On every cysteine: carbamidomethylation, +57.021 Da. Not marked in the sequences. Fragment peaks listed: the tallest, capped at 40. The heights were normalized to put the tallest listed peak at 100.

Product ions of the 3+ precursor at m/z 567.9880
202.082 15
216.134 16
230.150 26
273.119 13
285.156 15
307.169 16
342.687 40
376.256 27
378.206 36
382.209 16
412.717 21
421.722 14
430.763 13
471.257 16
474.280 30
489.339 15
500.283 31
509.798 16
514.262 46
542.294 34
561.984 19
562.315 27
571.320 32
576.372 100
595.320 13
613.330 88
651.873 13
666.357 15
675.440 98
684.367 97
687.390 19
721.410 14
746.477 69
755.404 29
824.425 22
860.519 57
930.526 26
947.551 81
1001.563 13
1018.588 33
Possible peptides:
  (ac)-ASKAAAAAASNAVSITKK (99%)
Modifications: acetylation on the N-terminus | Molecular formula: C72H128N22O25 | Calculated mass: 1700.9421 Da | Matched intensity: 94% | Source protein: NADH-ubiquinone oxidoreductase-like protein (CTHT_0063510, G0SEF0) | Order not shown by the fragments: A1-K3, T16-K18
Peak labels: 202.08 (int. SN), 216.13 (int. SK), 230.15 (int. TK), 273.12 (int. ASN), 285.16 (int. NAV), 307.17 (b7++), 342.69 (b8++), 376.26 (y3), 378.21 (b9++), 382.21 (b4-H2O), 412.72 (b10-H2O++), 421.72 (b10++), 430.76 (y8++), 471.26 (b5), 474.28 (y9++), 489.34 (y4), 509.80 (y10++), 514.26 (b12++), 542.29 (b6), 561.98 (prec-H2O+++), 562.32 (prec-NH3+++), 576.37 (y5), 595.32 (b7-H2O), 613.33 (b7), 651.87 (y14++), 666.36 (b8-H2O), 675.44 (y6), 684.37 (b8), 687.39 (y15++), 746.48 (y7), 755.40 (b9), 824.43 (b10-H2O), 860.52 (y8), 930.53 (y9-NH3), 947.55 (y9), 1001.56 (y10-NH3), 1018.59 (y10)

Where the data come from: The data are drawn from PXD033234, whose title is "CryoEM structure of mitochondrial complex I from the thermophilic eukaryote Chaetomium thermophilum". Sampled organism(s): Thermochaetoides thermophila. Sample details: material: purified mitochondrial complex I. Enzymatic digestion was performed using trypsin. Data were collected with HCD fragmentation on Orbitrap Fusion Lumos.